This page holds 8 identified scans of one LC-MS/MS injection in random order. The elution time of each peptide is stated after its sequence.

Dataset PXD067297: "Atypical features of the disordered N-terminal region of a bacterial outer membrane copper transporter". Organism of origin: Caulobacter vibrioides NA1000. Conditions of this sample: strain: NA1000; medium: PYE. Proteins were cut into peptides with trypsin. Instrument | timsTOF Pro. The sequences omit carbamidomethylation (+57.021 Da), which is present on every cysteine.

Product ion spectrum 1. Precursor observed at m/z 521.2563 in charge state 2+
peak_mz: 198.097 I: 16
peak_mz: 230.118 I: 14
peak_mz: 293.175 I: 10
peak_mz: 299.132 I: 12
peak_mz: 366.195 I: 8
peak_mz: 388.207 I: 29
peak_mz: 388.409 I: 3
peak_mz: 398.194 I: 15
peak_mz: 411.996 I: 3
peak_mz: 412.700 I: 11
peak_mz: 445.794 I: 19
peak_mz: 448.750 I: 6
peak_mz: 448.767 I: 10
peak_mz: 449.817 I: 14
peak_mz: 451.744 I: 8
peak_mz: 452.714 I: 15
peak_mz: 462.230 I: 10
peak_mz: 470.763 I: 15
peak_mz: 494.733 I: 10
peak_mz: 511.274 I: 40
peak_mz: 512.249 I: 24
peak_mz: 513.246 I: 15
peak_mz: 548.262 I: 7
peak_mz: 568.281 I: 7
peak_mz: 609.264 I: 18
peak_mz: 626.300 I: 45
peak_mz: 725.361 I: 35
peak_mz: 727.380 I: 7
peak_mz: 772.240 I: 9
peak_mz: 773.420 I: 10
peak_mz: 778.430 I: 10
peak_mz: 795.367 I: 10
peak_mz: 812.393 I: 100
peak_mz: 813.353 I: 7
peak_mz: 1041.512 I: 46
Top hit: TQSVDQAHR
How sure: very high
Other possibilities: n/a
What each peak is: {"b2": 230.118, "b3-18": 299.132, "y3-17": 366.195, "y7-17^2+": 398.194, "y4": 511.274, "precursor-18^2+": 512.249, "y5-17": 609.264, "y5": 626.300, "y6": 725.361, "y7-17": 795.367, "y7": 812.393, "precursor": 1041.512}
tR = 6.5 min

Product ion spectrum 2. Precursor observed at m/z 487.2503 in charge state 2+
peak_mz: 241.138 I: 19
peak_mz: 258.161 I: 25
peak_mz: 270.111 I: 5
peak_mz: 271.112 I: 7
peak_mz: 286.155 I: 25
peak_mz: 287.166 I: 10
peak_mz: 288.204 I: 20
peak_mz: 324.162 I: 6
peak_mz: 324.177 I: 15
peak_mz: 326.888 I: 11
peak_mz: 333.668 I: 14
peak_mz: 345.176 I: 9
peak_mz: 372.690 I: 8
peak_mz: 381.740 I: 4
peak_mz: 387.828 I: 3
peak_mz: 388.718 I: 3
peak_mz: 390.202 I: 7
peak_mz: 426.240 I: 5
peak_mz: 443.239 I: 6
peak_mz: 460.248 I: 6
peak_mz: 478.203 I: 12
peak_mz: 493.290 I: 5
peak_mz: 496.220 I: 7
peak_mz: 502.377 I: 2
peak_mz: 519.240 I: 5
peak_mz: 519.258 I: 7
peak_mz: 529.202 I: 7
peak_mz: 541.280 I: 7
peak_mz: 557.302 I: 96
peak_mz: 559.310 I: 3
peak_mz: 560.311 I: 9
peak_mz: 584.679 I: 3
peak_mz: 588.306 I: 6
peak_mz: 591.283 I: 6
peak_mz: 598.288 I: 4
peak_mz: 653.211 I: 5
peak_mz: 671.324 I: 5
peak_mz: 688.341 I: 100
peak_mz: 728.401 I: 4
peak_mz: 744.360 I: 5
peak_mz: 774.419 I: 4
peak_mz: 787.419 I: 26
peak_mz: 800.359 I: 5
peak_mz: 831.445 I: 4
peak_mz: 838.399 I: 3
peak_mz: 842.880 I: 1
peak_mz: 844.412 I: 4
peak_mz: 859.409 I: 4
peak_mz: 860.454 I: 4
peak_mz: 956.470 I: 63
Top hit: WVMPGDLR
How sure: very high
Other possibilities: n/a
What each peak is: {"a2": 258.161, "b2": 286.155, "y2": 288.204, "y4": 460.248, "y5": 557.302, "y6-17": 671.324, "y6": 688.341, "y7": 787.419}
tR = 34.4 min

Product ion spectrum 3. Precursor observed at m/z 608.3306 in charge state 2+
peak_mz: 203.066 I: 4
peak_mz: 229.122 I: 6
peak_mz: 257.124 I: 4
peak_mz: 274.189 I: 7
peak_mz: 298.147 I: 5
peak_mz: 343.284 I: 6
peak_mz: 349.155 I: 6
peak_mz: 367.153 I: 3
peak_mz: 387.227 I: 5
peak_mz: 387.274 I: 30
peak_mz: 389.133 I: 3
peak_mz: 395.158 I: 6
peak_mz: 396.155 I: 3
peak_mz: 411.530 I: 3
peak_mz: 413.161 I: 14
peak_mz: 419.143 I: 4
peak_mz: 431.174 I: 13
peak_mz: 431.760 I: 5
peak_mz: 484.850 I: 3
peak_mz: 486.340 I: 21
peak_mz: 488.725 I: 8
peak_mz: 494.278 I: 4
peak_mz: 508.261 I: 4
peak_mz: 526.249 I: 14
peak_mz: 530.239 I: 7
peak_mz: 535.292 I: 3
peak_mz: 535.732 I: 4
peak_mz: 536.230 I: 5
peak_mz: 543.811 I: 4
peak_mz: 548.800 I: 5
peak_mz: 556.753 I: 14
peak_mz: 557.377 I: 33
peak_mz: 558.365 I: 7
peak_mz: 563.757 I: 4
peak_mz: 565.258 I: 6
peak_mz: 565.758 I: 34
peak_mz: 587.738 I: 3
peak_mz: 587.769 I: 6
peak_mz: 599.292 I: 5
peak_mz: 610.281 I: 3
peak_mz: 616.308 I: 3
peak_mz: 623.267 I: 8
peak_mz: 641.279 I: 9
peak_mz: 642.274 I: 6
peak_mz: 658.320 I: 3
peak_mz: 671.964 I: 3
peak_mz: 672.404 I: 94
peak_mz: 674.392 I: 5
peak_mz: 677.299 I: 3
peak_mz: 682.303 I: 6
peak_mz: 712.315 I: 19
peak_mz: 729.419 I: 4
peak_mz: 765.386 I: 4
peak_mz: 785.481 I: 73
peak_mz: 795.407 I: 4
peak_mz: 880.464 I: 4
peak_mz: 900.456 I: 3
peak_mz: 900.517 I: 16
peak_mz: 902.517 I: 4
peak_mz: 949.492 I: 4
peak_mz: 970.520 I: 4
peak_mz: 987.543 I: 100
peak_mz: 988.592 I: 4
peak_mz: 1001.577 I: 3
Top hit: EVSDLDAVLVR
How sure: very high
Other possibilities: n/a
What each peak is: {"internal SD": 203.066, "b2": 229.122, "y2": 274.189, "y3": 387.274, "b4-18": 413.161, "b4": 431.174, "y4": 486.340, "y9^2+": 494.278, "b5-18": 526.249, "y10-17^2+": 535.292, "y10^2+": 543.811, "y5": 557.377, "b6-18": 641.279, "y6": 672.404, "b7-18": 712.315, "y7": 785.481, "y8": 900.517, "y9-17": 970.520, "y9": 987.543}
tR = 36.1 min

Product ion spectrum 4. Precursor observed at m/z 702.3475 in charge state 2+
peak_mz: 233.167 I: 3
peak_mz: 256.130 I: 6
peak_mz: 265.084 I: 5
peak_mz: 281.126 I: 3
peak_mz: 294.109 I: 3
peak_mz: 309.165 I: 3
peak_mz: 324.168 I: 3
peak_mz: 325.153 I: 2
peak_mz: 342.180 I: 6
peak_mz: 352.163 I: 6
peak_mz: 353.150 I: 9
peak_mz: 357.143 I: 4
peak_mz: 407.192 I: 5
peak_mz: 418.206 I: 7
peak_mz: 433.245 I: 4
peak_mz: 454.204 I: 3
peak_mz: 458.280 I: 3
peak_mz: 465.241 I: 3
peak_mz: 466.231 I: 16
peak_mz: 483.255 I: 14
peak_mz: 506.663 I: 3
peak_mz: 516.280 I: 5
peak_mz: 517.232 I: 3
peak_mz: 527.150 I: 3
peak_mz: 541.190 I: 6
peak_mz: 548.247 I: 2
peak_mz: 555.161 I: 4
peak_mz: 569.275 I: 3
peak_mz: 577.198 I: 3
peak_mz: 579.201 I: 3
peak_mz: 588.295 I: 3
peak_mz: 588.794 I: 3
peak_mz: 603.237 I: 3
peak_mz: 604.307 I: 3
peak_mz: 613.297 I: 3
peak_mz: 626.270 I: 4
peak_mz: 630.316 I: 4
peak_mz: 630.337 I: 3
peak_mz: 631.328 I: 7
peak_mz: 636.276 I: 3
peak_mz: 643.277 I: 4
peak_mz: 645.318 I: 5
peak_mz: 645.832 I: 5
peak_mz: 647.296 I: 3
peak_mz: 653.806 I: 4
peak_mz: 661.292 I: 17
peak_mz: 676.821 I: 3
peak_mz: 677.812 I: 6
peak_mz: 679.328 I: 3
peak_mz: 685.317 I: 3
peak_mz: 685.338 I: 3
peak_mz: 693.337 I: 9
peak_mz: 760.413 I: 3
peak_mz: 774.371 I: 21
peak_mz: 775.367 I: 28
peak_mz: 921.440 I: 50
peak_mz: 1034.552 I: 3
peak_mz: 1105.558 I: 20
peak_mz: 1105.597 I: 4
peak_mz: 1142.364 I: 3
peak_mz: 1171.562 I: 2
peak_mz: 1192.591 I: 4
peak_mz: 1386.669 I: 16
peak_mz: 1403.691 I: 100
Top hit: NPSALFLNEGGER
How sure: very high
Other possibilities: n/a
What each peak is: {"internal PSA": 256.130, "b3-18": 281.126, "b4-18": 352.163, "y4": 418.206, "b5-18": 465.241, "b5-17": 466.231, "b5": 483.255, "internal PSALF": 516.280, "b6-17": 613.297, "b6": 630.316, "y6-18": 643.277, "y12^2+": 645.318, "y6": 661.292, "precursor-18^2+": 693.337, "y7": 774.371, "y8": 921.440, "y10": 1105.558, "y11": 1192.591, "precursor": 1403.691}
tR = 31.3 min

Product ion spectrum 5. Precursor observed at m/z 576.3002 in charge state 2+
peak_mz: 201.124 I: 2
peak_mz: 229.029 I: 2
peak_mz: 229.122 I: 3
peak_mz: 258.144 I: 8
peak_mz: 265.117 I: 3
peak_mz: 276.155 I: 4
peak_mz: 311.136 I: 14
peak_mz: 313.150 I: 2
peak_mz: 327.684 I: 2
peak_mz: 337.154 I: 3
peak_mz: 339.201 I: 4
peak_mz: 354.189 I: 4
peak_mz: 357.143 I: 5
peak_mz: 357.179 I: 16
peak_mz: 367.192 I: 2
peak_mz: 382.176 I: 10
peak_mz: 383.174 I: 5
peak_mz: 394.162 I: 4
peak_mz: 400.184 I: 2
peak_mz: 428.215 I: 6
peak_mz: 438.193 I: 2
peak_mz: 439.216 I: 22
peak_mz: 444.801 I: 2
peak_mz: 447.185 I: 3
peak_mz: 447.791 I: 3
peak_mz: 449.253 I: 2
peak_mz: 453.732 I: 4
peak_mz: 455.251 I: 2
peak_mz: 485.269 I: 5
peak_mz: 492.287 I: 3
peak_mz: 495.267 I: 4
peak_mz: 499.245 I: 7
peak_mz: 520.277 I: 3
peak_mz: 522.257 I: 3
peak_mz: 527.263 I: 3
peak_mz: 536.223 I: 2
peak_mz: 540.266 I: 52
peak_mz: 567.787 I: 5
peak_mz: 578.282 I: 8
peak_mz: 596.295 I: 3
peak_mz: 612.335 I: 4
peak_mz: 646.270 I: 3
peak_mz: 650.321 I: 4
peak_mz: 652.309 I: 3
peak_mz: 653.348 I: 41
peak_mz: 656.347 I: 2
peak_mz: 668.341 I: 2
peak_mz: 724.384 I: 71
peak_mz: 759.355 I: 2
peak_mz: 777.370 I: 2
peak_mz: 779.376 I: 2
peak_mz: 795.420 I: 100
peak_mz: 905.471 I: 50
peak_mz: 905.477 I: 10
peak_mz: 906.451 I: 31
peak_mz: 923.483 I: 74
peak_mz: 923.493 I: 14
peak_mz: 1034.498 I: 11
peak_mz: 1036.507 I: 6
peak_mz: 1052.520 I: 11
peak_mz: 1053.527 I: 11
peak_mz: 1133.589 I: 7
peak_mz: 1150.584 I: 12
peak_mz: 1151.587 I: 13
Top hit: VEQAAITYEK
How sure: very high
Other possibilities: n/a
What each peak is: {"a2": 201.124, "b2": 229.122, "y2-18": 258.144, "internal TY": 265.117, "y2": 276.155, "y6-17^2+": 354.189, "b3": 357.179, "internal TYE": 394.162, "internal EQAA": 400.184, "b4": 428.215, "y3": 439.216, "y8-17^2+": 453.732, "b5": 499.245, "y4-18": 522.257, "y4": 540.266, "precursor-17^2+": 567.787, "b6": 612.335, "y5": 653.348, "y6": 724.384, "y7": 795.420, "y8-18": 905.471, "y8-17": 906.451, "y8": 923.483, "y9-18": 1034.498, "y9": 1052.520, "y9 M+1": 1053.527, "precursor": 1151.587}
tR = 16.8 min

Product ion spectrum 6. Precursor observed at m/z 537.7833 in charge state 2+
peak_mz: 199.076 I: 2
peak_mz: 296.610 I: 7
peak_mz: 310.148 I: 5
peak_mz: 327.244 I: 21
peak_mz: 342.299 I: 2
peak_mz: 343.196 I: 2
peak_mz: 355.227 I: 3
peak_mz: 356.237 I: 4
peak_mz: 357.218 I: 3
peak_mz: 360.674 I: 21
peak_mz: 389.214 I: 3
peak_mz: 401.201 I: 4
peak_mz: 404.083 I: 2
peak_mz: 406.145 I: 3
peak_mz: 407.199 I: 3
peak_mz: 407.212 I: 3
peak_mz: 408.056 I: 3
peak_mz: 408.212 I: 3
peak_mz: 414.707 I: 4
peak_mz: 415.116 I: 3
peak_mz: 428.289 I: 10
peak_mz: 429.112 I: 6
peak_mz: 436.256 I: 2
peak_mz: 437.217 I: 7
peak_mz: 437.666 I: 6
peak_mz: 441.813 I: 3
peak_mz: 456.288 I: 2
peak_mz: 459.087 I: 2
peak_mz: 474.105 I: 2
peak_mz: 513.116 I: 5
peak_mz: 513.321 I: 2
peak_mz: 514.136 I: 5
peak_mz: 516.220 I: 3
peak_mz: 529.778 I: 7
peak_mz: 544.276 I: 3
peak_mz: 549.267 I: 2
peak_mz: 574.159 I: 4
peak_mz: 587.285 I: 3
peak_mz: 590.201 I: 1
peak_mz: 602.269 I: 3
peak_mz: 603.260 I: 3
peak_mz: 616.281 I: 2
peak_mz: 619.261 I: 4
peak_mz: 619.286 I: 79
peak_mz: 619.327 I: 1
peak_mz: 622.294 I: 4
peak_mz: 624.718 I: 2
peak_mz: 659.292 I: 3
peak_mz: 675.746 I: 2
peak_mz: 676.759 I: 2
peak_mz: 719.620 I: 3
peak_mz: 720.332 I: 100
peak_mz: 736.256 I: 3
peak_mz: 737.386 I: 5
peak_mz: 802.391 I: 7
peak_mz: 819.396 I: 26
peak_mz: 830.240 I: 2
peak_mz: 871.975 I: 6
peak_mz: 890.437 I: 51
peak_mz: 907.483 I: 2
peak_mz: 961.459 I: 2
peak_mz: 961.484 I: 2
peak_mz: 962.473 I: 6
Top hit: LAAVTPDMTR
How sure: very high
Other possibilities: n/a
What each peak is: {"y5^2+": 310.148, "internal AAVT": 343.196, "b4": 355.227, "y6^2+": 360.674, "y7-18^2+": 401.201, "y3": 407.212, "a5": 428.289, "y8-17^2+": 437.217, "b5": 456.288, "y5-17": 602.269, "y5": 619.286, "y6": 720.332, "y7-17": 802.391, "y7": 819.396, "y8": 890.437, "y9": 961.484}
tR = 23.1 min

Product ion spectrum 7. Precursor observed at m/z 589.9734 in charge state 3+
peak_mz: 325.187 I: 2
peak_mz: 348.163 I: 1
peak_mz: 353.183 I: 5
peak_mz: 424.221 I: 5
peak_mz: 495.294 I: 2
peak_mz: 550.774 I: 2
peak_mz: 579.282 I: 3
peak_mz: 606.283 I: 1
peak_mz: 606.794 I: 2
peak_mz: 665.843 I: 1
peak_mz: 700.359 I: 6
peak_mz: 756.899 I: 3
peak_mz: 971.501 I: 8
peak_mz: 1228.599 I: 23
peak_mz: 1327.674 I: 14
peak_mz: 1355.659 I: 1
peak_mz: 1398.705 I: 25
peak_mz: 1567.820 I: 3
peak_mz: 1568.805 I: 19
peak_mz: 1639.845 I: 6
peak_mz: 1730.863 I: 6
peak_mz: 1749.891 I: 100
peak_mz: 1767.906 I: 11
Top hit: QAGLAVAGEHRDSTLSR
How sure: very high
Other possibilities: n/a
What each peak is: {"b4-17": 353.183, "b5-17": 424.221, "y9^2+": 550.774, "y10^2+": 579.282, "y11-17^2+": 606.283, "y8": 971.501, "y11": 1228.599, "y12": 1327.674, "y13": 1398.705, "y15": 1568.805, "y16": 1639.845, "precursor": 1767.906}
tR = 15.4 min

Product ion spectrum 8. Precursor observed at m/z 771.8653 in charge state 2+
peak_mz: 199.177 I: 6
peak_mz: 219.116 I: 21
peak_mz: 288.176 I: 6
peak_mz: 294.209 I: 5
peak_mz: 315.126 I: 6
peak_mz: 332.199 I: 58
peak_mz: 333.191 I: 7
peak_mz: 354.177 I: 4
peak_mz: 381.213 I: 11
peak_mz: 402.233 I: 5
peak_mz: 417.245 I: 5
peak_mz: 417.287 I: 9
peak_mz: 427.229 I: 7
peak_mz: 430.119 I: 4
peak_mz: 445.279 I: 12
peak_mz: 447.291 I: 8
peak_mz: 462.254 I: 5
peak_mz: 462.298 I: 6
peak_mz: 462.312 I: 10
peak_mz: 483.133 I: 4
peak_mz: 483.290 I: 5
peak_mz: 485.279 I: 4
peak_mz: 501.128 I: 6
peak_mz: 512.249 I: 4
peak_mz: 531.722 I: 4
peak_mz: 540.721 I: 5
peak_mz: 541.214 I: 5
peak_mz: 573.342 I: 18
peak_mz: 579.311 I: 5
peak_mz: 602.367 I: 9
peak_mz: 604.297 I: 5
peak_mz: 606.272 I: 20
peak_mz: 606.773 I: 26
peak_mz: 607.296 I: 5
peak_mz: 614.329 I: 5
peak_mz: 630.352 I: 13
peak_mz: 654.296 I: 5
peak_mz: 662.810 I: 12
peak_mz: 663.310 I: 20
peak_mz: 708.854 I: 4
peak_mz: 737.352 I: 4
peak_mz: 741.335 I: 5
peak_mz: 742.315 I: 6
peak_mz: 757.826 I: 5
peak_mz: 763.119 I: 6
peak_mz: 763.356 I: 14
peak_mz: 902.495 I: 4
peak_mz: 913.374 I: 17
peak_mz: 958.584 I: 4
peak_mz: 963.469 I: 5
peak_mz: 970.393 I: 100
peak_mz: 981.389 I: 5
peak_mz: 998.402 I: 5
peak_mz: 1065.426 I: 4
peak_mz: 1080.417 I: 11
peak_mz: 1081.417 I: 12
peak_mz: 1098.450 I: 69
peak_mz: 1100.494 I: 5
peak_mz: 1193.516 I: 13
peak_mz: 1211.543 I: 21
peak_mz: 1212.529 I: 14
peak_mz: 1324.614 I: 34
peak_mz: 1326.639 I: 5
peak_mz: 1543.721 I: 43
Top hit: AFLLQGGDCAESFK
How sure: very high
Other possibilities: n/a
What each peak is: {"b2": 219.116, "b3": 332.199, "y3": 381.213, "a4": 417.287, "b4": 445.279, "y10-18^2+": 540.721, "y10-17^2+": 541.214, "b5": 573.342, "a6": 602.367, "y11^2+": 606.272, "y11^2+ M+1": 606.773, "b6": 630.352, "y12-17^2+": 654.296, "y12^2+": 662.810, "y6": 741.335, "precursor-17^2+": 763.356, "y8": 913.374, "y9": 970.393, "y10-17": 1081.417, "y10": 1098.450, "y11-18": 1193.516, "y11": 1211.543, "y12": 1324.614}
tR = 35.6 min